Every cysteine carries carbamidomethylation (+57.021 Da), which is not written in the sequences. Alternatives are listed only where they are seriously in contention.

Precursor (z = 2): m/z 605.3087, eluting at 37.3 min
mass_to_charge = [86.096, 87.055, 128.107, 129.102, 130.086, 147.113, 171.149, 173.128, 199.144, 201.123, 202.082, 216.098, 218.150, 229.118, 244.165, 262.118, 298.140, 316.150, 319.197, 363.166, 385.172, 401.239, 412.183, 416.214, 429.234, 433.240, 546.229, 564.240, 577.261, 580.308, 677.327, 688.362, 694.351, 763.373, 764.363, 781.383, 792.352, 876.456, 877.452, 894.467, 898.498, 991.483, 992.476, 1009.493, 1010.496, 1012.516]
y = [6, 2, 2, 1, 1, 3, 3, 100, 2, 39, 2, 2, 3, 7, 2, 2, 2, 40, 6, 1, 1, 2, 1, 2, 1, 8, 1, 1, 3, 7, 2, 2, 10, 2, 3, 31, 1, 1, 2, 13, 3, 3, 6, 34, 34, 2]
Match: SLDLSNFNTAK
Est. probability: 0.50
Other candidates: SIDLSNFNTAK (0.50)
These differ only by I and L, which have the same mass.
Peak assignments (best match): 86.096 -> L/I immonium; 87.055 -> N immonium; 129.102 -> y1-18; 130.086 -> y1-17; 147.113 -> y1; 173.128 -> a2; 201.123 -> b2; 202.082 -> int. SN; 216.098 -> int. NT; 218.150 -> y2; 229.118 -> int. LD; 262.118 -> int. NF; 298.140 -> b3-18; 316.150 -> b3; 319.197 -> y3; 363.166 -> int. FNT; 401.239 -> a4; 416.214 -> y4-17; 429.234 -> b4; 433.240 -> y4; 580.308 -> y5; 677.327 -> y6-17; 694.351 -> y6; 763.373 -> y7-18; 764.363 -> y7-17; 781.383 -> y7; 876.456 -> y8-18; 894.467 -> y8; 991.483 -> y9-18; 992.476 -> b9; 1009.493 -> y9; 1010.496 -> y9+i

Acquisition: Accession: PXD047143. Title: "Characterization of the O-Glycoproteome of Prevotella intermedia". The sample is from Prevotella intermedia ATCC 25611 = DSM 20706. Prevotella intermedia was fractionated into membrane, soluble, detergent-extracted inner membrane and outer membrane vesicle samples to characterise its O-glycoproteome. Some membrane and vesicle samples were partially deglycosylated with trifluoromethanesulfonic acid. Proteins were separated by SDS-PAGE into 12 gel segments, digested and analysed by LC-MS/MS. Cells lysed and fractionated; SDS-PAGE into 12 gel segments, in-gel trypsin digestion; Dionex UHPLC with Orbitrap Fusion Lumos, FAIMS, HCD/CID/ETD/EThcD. The sample: strain: ATCC 25611. The peptides come from proteins digested with trypsin. Mass spectrometer: Orbitrap Fusion Lumos.